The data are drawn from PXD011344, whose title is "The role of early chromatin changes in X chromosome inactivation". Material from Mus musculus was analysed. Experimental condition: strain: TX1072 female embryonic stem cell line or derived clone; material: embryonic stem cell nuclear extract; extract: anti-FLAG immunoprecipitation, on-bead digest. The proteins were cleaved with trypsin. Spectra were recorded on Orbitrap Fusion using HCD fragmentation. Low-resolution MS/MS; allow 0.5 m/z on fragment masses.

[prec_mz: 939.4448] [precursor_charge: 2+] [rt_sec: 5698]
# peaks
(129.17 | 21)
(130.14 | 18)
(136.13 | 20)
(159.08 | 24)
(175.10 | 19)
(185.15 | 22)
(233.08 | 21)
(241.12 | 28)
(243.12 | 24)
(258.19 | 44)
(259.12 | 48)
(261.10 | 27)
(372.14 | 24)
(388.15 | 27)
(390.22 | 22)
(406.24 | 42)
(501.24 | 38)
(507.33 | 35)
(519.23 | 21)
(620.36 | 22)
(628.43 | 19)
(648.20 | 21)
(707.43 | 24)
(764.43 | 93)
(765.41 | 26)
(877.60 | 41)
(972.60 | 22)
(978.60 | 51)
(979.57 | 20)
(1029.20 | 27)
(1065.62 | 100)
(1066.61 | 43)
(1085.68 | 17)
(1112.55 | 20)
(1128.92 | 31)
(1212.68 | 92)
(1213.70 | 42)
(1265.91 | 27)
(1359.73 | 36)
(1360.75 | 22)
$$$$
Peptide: EMEEFFSTLGSLTTGTK, 0.99
PTMs: none
Chemical formula: C82H128N18O30S
Error: -0.7 ppm
Species: Mus musculus
Order not fixed by the main ion series: E1-M2, T14-K17
Assignments: {"y1-18": 129.17, "a2": 233.08, "b2-18": 243.12, "b2": 261.10, "b3-18": 372.14, "b3": 390.22, "y4": 406.24, "b4-18": 501.24, "y5": 507.33, "b4": 519.23, "y6": 620.36, "b5-18": 648.20, "y7": 707.43, "y8": 764.43, "y8 isotope": 765.41, "y9": 877.60, "y10": 978.60, "y10 isotope": 979.57, "y11": 1065.62, "y11 isotope": 1066.61, "y12": 1212.68, "y12 isotope": 1213.70, "y13": 1359.73, "y13 isotope": 1360.75}